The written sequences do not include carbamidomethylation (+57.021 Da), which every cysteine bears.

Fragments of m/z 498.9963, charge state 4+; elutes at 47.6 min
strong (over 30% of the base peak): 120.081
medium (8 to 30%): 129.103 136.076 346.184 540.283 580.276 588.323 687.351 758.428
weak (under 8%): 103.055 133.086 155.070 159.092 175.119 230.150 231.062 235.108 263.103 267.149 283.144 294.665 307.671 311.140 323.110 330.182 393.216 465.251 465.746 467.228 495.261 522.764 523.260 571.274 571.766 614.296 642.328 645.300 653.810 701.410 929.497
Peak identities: y5 588.323, y5^2+ 294.665, y6 701.410, y7 758.428, y9 929.497, y9^2+ 465.251, y10^2+ 522.764, y11^2+ 580.276, y12^2+ 653.810, b2 230.150, b3 393.216, b4 540.283, b5 687.351, y11-H2O^2+ 571.274, y11-NH3^2+ 571.766, y12-NH3^2+ 645.300, b4-NH3 523.260, int(DD) 231.062, int(FD-CO) 235.108, int(FD) 263.103, int(YF-CO) 283.144, int(YF) 311.140, imm(F) 120.081, imm(Y) 136.076
Candidate peptides:
  TKYFFFDDGNGLKGNRN: very high, 99%
Modified residues: none
Formula: C90H129N25O27
Monoisotopic mass: 1991.9490 Da
Intensity explained: 71%
Bond coverage: 10 of 16
Neutral mass: 1991.956 Da

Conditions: Species sampled: Homo sapiens. Sample details: strain: Jurkat; extract: K-GG peptide immunoprecipitation; method: SILAC triple labelling (light/medium/heavy), basic reversed-phase fractionation; fraction: basic reversed-phase fraction 7. Fragmentation type: HCD.